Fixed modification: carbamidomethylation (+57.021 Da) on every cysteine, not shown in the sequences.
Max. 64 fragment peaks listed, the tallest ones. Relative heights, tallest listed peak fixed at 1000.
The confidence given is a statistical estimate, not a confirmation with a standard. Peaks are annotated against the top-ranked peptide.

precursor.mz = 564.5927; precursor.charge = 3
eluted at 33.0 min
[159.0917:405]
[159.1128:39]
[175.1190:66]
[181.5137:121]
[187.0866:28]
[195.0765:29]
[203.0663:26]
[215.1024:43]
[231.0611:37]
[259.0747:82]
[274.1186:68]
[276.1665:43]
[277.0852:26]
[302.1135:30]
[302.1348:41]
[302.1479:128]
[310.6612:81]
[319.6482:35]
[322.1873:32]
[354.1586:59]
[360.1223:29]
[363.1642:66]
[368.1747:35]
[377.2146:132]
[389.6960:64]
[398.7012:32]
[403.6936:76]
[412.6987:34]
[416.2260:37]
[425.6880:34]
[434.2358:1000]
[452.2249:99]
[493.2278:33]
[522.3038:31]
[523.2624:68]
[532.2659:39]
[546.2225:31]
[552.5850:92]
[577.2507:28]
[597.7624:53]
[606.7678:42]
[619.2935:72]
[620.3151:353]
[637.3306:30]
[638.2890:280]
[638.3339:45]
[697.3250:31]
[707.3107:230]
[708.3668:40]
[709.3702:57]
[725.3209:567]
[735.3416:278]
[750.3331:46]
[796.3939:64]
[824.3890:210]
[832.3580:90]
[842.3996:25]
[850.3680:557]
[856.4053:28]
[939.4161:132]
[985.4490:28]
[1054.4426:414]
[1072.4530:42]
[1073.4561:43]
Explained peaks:
175.1190 → y1
276.1665 → y2
377.2146 → y3
434.2358 → y4
620.3151 → y5
310.6612 → y5++
735.3416 → y6
368.1747 → y6++
850.3680 → y7
425.6880 → y7++
842.3996 → b8
1072.4530 → b10
416.2260 → y4-H2O
302.1479 → y5-NH3++
832.3580 → y7-H2O
452.2249 → b4-H2O
523.2624 → b5-H2O
638.2890 → b6-H2O
319.6482 → b6-H2O++
725.3209 → b7-H2O
363.1642 → b7-H2O++
824.3890 → b8-H2O
412.6987 → b8-H2O++
939.4161 → b9-H2O
1054.4426 → b10-H2O
203.0663 → int DS
215.1024 → int VD
231.0611 → int DD
274.1186 → int DW-CO
302.1135 → int DW
302.1348 → int DSV
159.0917 → W immonium
1073.4561 → b10 M+1
Peptide call: EPSRADSVDDWGTTR (confidence 99%)
Elemental formula: C69H106N22O28 | Matched intensity: 77% | From protein: Uncharacterized protein (CHLRE_16g688050v5, A0A2K3CUK8) | Order not shown by the fragments: E1-V8

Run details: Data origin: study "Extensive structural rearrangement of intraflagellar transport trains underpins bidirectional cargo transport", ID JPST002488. Organism of origin: Chlamydomonas reinhardtii. Sample conditions: strain: CC-4422 (dhc1b-3, mt+); genotype: dhc1b-3 temperature-sensitive dynein-2 heavy chain mutant; material: cilia; treatment: 34 °C for 10 hours, in situ DSSO cross-linking; medium: Tris-acetate-phosphate (TAP); extract: DSSO cross-linked peptides, size exclusion chromatography fraction; fraction: SEC B12. The protease used was trypsin. Instrument = Orbitrap Eclipse.